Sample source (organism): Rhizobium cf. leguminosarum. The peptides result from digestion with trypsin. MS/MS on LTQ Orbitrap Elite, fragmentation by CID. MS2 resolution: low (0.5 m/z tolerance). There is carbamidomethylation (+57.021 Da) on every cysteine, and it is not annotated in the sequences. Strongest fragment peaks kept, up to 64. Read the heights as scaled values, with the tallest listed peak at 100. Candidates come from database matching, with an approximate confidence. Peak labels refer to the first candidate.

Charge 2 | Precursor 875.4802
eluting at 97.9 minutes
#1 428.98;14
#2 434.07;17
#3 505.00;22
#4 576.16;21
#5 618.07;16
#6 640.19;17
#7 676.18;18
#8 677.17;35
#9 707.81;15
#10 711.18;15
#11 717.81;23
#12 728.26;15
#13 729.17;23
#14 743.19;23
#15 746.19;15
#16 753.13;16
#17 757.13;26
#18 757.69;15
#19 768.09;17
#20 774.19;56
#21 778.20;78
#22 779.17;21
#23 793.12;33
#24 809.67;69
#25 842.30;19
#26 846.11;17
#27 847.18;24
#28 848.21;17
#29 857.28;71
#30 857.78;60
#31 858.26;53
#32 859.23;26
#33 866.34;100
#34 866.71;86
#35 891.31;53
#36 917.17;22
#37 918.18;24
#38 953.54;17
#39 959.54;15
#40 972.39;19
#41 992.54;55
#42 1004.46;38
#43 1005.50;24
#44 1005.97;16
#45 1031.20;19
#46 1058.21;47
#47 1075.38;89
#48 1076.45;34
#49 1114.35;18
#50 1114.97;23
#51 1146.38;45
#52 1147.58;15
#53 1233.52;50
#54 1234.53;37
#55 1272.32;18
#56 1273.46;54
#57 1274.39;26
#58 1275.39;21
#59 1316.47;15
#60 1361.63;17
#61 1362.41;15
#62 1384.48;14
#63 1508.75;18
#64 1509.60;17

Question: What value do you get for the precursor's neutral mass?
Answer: M = (m/z − 1.00728) × 2 = 1748.946 Da.

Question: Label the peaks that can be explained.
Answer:
434.07 y3 +WTK
505.00 y4 +A
576.16 y5 +A
677.17 y6 +T
778.20 y7 +T
891.31 y8 +L
1004.46 y9 +L
1075.38 y10 +A
1146.38 y11 +A
1233.52 y12 +S
1361.63 y14 +GA
1508.75 y15 +F
746.19 b8
972.39 b10 +LL
1316.47 b14
428.98 b4-NH3
728.26 b8-H2O
729.17 b8-NH3
842.30 b9-NH3
866.34 precursor-H2O++
779.17 y7 iso1
1005.50 y9 iso1
1076.45 y10 iso1
1147.58 y11 iso1
1234.53 y12 iso1
1509.60 y15 iso1

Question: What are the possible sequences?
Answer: QLFGASAALLTTAAWTK [almost certain]

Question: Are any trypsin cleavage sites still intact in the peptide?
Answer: No missed sites.

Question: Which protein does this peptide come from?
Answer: Copper oxidase (BA011_07370, A0A1B1C784, Rhizobium leguminosarum), residues 6 to 22; number of other genes with the same peptide: 10.

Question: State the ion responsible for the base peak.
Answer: Peak m/z 866.34 -> precursor-H2O++: the whole peptide after loss of water.